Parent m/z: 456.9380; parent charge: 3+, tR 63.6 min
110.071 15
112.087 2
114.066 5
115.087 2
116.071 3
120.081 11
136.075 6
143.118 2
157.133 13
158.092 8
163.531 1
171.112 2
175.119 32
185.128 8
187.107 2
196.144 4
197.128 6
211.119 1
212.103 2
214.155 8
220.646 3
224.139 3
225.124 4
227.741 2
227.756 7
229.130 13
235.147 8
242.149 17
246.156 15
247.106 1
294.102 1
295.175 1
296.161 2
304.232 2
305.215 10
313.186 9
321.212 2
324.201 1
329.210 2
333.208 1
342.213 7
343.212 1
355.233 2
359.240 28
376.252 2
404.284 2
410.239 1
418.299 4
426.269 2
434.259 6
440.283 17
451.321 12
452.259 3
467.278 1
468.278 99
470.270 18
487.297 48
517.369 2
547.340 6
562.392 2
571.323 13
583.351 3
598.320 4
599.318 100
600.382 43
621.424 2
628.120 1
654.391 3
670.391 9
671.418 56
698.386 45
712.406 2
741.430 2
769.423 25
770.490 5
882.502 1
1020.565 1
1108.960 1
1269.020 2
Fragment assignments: {"112.087": "immonium R-NH3", "136.075": "immonium Y", "143.118": "int. VA-CO", "157.133": "int. AL-CO", "158.092": "y1-NH3", "171.112": "int. VA", "175.119": "y1", "185.128": "int. AL", "214.155": "int. LQ-CO", "229.130": "y2-NH3", "242.149": "int. LQ", "246.156": "y2", "305.215": "intact tag", "313.186": "int. ALQ", "342.213": "y3-NH3", "355.233": "int. LQI", "359.240": "y3", "426.269": "int. ALQI", "440.283": "a1", "468.278": "b1", "470.270": "y4-NH3", "487.297": "y4", "571.323": "a2", "583.351": "y5-NH3", "599.318": "b2", "600.382": "y5", "654.391": "y6-NH3", "670.391": "a3", "671.418": "y6", "698.386": "b3", "741.430": "a4", "769.423": "b4", "770.490": "y7", "882.502": "b5"}
Putative IDs:
* [+304.2071]-YMVALQIAR (0.99)
Molecular formula: C56[13C]7H106N14[15N]2O15S
Mass error: +0.1 ppm
Explained intensity: 82%
Bond coverage: 8 of 8
Protein match: Transcription elongation factor SPT6 (SUPT6H, Q7KZ85)
Residues: 590-598
Protein's organism: Homo sapiens
Neutral mass: 1367.792 Da
Stretches of unproven order: none

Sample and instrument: Derived from Homo sapiens. Recorded for this sample: material: cells. Digestion protease: trypsin. Frag. method: HCD.